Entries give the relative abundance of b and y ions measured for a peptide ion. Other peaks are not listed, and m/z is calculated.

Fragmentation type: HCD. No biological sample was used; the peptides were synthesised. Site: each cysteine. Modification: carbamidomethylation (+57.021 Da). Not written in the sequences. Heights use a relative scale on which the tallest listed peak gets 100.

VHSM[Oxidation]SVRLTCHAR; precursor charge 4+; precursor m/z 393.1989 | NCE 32
    175.119, 37 <y1>
    192.111, 16 <y3^2+>
    237.135, 36 <b2>
    246.156, 48 <y2>
    272.126, 4 <y4^2+>
    322.650, 5 <y5^2+>
    338.187, 4 <y8^3+>
    367.198, 8 <y9^3+>
    379.192, 3 <y6^2+>
    383.215, 26 <y3>
    445.220, 3 <y11^3+>
    457.243, 12 <y7^2+>
    490.907, 7 <y12^3+>
    506.777, 19 <y8^2+>
    543.246, 8 <y4>
    550.293, 100 <y9^2+>
    623.811, 5 <y10^2+>
    644.293, 8 <y5>
    667.327, 6 <y11^2+>
    757.377, 11 <y6>

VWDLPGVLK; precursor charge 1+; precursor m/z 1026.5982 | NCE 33
    147.113, 3 <y1>
    260.197, 12 <y2>
    286.155, 9 <b2>
    359.265, 5 <y3>
    401.182, 68 <b3>
    416.287, 4 <y4>
    513.340, 100 <y5>
    514.266, 8 <b4>
    626.424, 20 <y6>
    668.340, 4 <b6>
    741.451, 6 <y7>
    767.409, 7 <b7>
    927.530, 3 <y8>

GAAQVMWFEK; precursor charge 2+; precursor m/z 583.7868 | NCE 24
    129.066, 17 <b2>
    147.113, 12 <y1>
    200.103, 66 <b3>
    276.155, 10 <y2>
    328.162, 22 <b4>
    370.675, 2 <y5^2+>
    423.224, 26 <y3>
    427.230, 20 <b5>
    484.239, 14 <y7^2+>
    519.758, 24 <y8^2+>
    555.276, 2 <y9^2+>
    558.270, 8 <b6>
    609.303, 39 <y4>
    740.344, 93 <y5>
    744.350, 5 <b7>
    839.412, 100 <y6>
    891.418, 3 <b8>
    967.471, 31 <y7>
    1020.461, 4 <b9>
    1038.508, 18 <y8>

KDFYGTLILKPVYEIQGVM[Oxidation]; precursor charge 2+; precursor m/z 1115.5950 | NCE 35
    166.053, 100 <y1>
    244.129, 18 <b2>
    265.122, 30 <y2>
    322.143, 24 <y3>
    391.198, 13 <b3>
    450.202, 28 <y4>
    554.261, 11 <b4>
    563.286, 7 <y5>
    611.282, 5 <b5>
    688.403, 1 <b12^2+>
    712.330, 10 <b6>
    769.935, 1 <b13^2+>
    825.414, 25 <b7>
    834.456, 5 <b14^2+>
    855.392, 1 <y7>
    890.998, 3 <b15^2+>
    920.500, 8 <y16^2+>
    938.498, 30 <b8>
    955.027, 3 <b16^2+>
    983.538, 3 <b17^2+>
    1033.072, 2 <b18^2+>
    1051.582, 27 <b9>
    1179.677, 12 <b10>
    1292.692, 2 <y11>
    1375.798, 1 <b12>

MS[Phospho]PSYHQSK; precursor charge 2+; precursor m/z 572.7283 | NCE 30
    147.113, 15 <y1>
    234.145, 28 <y2>
    299.046, 55 <b2>
    362.203, 18 <y3>
    423.709, 85 <y7^2+>
    499.262, 39 <y4>
    507.208, 9 <y8^2+>
    662.326, 26 <y5>
    749.358, 57 <y6>
    846.410, 100 <y7>